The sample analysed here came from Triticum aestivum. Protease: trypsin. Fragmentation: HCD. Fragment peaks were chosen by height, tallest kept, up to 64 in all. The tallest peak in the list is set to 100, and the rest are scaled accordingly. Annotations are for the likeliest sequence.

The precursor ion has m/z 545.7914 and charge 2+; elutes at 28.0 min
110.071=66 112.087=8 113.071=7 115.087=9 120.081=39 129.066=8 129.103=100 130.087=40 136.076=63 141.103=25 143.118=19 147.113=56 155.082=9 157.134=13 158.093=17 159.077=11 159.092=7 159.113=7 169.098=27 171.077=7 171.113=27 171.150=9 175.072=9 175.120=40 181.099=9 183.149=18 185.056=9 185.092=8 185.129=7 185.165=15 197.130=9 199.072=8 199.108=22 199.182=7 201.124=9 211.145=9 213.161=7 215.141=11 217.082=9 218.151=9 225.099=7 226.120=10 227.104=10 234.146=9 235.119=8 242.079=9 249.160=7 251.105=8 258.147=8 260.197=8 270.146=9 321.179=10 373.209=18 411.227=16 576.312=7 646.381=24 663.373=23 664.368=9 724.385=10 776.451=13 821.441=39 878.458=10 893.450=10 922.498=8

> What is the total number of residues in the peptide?
10 amino acid residues.

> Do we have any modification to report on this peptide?
No modification to report.

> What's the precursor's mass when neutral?
M = (m/z − 1.00728) × 2 = 1089.568 Da.

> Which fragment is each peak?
{"y1-H2O": 129.103, "Y immonium": 136.076, "y1": 147.113, "y1-NH3": 130.087, "y7": 821.441, "b2": 169.098, "a2": 141.103, "y7^2": 411.227, "y6": 724.385, "b3": 270.146, "y2": 218.151, "y2-NH3": 201.124, "y8": 922.498}

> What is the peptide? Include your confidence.
APTPETYLAK, 98%

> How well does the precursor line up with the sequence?
The m/z should be 545.7926 in theory, so the error is -2.2 ppm.

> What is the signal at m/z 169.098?
Assignment for m/z 169.098: b2, i.e. the first 2 residues (AP), charge 1+.